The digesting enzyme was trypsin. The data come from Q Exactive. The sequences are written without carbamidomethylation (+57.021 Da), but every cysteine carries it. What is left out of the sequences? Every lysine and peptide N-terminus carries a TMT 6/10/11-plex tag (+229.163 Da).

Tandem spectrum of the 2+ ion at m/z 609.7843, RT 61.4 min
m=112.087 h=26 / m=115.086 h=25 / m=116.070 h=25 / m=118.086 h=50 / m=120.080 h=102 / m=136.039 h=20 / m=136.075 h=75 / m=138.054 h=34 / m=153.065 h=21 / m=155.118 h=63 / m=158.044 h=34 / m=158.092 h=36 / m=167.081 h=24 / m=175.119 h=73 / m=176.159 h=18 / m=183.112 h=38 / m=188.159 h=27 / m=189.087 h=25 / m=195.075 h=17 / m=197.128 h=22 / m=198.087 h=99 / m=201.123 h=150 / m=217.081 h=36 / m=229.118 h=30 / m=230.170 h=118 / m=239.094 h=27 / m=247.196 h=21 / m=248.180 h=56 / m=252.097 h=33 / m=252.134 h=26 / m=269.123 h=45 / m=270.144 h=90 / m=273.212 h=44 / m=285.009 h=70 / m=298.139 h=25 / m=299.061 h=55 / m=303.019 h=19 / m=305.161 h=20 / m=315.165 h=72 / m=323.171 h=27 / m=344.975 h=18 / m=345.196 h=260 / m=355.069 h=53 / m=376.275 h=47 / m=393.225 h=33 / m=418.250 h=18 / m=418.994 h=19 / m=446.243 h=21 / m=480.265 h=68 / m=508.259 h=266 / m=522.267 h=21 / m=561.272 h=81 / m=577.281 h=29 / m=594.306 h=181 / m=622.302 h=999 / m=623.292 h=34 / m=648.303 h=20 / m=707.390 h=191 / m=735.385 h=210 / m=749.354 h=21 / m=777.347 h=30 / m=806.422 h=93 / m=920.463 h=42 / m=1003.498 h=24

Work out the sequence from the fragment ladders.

Precursor at m/z 609.7843 and 2+, hence neutral mass 1217.554 Da.

b ladder (N-terminus first), start = proton (1.007):
b1 345.196: +344.189 = D with the terminal +229.16
b2 508.259: +163.063 = Y
b3 622.302: +114.043 = N
b4 735.385: +113.083 = L/I
b5 806.422: +71.037 = A
b6 920.463: +114.041 = N
The gap from the last b ion to the whole peptide (MH+, less water) is 280.09, which corresponds to a stretch that the mass alone does not identify

These steps get as far as DYNLAN{280.09}, leaving the gaps open. Read L as L or I.

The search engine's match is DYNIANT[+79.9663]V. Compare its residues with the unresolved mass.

T[+79.9663]V accounts for the 280.09 gap (calc. 280.082).
Whole peptide: calculated 1217.553 Da, measured 1217.554.

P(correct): 99%
Ion assignments: 118.086 [y1]; 136.075 [Y immonium]; 201.123 [y2-H3PO4]; 230.170 [intact tag]; 315.165 [y3-H3PO4]; 345.196 [b1]; 480.265 [a2]; 508.259 [b2]; 594.306 [a3]; 622.302 [b3]; 707.390 [a4]; 735.385 [b4]; 806.422 [b5]; 920.463 [b6]; 1003.498 [b7-H3PO4]